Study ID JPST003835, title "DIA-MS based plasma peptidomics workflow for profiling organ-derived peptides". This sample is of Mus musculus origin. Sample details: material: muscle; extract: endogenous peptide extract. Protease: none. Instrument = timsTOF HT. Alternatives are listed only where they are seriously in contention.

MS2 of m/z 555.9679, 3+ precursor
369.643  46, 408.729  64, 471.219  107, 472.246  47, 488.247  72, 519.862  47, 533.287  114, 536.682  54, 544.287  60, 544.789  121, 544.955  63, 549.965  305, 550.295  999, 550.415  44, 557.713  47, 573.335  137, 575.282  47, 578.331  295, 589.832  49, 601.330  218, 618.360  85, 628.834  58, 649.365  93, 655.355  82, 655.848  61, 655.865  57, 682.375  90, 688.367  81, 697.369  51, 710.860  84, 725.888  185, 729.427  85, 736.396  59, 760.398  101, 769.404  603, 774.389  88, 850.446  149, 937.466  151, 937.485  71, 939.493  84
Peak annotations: y5 (578.331) | y6 +A (649.365) | y7 +S (736.396) | y9 +GG (850.446) | y10 +S (937.466) | y11^2+ +K (533.287) | y12^2+ +L (589.832) | y14^2+ +GQ (682.375) | y15^2+ +S (725.888) | y16^2+ +S (769.404) | b5 (488.247) | b6 +L (601.330) | b7 +K (729.427) | b8^2+ +S (408.729) | b12^2+ (544.789) | b15^2+ +FGQ (710.860) | b16^2+ +V (760.398) | b5-NH3 (471.219) | a6 (573.335) | prec-H2O^3+ (549.965) | prec-NH3^3+ (550.295)
Call: KSSGQLKSGGSAFGQVK
Certainty: very high, 99%
Lower-ranked matches: none
Modifications: none; Theoretical neutral mass: 1664.8846 Da; Precursor neutral mass: 1664.882 Da; Residues whose order the peaks leave open: G4-Q5, F13-Q15